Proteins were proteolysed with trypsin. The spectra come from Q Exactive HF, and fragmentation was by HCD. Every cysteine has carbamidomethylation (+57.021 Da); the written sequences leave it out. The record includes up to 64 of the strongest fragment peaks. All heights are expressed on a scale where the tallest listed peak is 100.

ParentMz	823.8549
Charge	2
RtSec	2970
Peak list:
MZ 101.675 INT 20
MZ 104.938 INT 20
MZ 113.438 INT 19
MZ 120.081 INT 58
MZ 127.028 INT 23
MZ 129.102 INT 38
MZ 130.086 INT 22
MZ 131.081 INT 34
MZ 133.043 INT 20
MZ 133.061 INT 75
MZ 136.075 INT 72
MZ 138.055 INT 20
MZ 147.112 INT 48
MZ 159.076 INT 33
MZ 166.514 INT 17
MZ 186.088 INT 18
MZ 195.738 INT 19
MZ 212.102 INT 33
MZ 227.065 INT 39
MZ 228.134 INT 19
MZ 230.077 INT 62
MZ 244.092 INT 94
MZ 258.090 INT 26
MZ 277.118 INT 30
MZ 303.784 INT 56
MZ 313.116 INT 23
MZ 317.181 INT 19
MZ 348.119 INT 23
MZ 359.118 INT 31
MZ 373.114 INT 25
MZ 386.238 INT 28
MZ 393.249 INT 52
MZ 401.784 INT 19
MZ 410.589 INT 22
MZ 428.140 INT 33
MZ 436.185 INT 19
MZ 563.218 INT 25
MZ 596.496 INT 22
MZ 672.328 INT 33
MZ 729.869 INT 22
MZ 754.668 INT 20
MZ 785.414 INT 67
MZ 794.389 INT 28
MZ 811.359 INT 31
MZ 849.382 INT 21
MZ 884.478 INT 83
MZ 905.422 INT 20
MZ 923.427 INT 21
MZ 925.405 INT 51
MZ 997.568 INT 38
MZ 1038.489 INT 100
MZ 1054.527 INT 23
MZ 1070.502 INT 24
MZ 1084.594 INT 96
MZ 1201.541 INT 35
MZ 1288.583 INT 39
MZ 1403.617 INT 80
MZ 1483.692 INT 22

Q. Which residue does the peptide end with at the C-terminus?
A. K, lysine.

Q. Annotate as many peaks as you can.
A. y1 at 147.112, y3 at 393.249, y6 at 811.359, y7 at 925.405, y8 at 1038.489, y9 at 1201.541, y10 at 1288.583, y11 at 1403.617, b2 at 244.092, b3 at 359.118, y1-H2O at 129.102, y1-NH3 at 130.086, b2-NH3 at 227.065, b4-H2O at 428.140, imm F at 120.081, imm C(cam) at 133.043, imm Y at 136.075

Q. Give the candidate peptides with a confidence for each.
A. DQDSYLNCEEFVK
Est. probability: 99%
Could also be: n/a

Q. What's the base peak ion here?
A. m/z 1038.489: y8, the last 8 residues (LNCEEFVK), charge 1+.